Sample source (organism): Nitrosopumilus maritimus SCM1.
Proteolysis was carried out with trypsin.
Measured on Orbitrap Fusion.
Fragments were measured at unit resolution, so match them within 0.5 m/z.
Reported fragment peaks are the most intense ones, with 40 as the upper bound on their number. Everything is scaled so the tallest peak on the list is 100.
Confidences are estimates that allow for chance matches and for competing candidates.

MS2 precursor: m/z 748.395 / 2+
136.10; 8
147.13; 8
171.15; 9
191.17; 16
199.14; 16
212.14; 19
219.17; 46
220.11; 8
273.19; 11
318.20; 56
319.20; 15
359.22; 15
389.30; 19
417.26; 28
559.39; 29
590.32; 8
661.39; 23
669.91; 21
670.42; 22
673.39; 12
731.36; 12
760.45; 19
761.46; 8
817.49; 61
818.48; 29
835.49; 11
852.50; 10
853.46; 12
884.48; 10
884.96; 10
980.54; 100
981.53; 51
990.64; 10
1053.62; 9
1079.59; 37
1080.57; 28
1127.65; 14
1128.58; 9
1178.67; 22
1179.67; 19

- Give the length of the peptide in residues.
  The peptide is 14 residues long.

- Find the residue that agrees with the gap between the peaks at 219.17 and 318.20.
  Difference 99.03, in line with valine (V) (residue mass 99.07).

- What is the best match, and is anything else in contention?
  AFVVVYGSNPSDLK 0.99

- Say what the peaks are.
  m/z 147.13: y1
m/z 559.39: y5
m/z 673.39: y6
m/z 760.45: y7
m/z 817.49: y8
m/z 980.54: y9
m/z 1079.59: y10
m/z 1178.67: y11
m/z 219.17: b2
m/z 318.20: b3
m/z 417.26: b4
m/z 661.39: b6-H2O
m/z 191.17: a2
m/z 389.30: a4
m/z 136.10: Imm-Y
m/z 761.46: y7 isotope
m/z 818.48: y8 isotope
m/z 981.53: y9 isotope
m/z 1080.57: y10 isotope
m/z 1179.67: y11 isotope

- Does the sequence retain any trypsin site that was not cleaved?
  None present.

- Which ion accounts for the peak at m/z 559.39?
  m/z 559.39 is due to y5, that is, the last 5 residues (PSDLK), charge 1+.

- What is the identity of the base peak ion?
  Ion y9 is the peak at m/z 980.54: the last 9 residues (YGSNPSDLK), charge 1+.